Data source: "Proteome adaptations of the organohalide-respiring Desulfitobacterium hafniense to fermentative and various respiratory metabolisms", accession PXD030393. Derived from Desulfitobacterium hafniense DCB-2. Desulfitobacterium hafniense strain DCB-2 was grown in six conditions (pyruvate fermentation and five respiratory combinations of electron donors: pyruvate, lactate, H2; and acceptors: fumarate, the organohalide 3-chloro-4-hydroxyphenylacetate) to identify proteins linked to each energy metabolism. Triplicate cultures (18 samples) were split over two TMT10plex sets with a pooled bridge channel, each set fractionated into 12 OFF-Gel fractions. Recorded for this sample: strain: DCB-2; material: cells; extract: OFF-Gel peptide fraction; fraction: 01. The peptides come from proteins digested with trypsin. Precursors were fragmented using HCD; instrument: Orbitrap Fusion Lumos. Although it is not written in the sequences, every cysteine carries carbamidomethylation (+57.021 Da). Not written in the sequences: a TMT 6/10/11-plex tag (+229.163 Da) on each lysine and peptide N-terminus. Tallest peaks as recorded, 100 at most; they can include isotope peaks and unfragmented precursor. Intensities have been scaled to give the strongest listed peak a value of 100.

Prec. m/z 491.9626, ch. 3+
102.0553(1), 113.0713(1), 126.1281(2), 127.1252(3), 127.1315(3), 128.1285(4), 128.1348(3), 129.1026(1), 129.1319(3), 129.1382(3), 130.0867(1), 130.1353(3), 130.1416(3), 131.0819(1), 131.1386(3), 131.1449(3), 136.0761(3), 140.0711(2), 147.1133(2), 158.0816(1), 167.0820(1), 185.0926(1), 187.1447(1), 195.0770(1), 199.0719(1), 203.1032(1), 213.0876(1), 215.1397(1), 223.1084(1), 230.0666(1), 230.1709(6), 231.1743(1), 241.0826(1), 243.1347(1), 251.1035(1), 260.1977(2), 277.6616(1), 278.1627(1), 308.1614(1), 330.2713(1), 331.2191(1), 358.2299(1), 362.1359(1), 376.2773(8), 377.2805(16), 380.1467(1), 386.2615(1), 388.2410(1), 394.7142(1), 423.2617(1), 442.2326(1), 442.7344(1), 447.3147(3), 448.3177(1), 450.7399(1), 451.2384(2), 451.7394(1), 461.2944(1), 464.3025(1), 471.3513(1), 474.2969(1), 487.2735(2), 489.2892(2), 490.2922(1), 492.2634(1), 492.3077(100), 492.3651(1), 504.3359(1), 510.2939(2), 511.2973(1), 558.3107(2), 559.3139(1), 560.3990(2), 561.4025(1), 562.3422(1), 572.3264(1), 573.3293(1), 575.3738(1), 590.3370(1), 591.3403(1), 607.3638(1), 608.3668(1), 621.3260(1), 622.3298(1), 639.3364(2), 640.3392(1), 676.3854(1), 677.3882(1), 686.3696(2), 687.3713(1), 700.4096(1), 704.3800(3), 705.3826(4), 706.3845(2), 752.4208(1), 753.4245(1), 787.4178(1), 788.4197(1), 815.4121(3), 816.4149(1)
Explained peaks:
  376.2773 y1 +K
  447.3147 y2 +A
  560.3990 y3 +I
  358.2299 b1 +Q
  487.2735 b2 +E
  558.3107 b3 +A
  686.3696 b4 +Q
  815.4121 b5 +E
  787.4178 a5
  102.0553 imm E
  230.1709 whole tag
  126.1281 reporter
  127.1252 reporter
  127.1315 reporter
  128.1285 reporter
  128.1348 reporter
  129.1319 reporter
  129.1382 reporter
  130.1353 reporter
  130.1416 reporter
  131.1386 reporter
  131.1449 reporter
  231.1743 whole tag isotope
  448.3177 y2 isotope
  559.3139 b3 isotope
  561.4025 y3 isotope
  687.3713 b4 isotope
  788.4197 a5 isotope
  816.4149 b5 isotope
Possible peptides:
* QEAQEVIAK (99%)
Error: +3.7 ppm; Matched intensity: 28%; Cleavages seen: 8 of 8; Organism: Desulfitobacterium hafniense; Order not shown by the fragments: none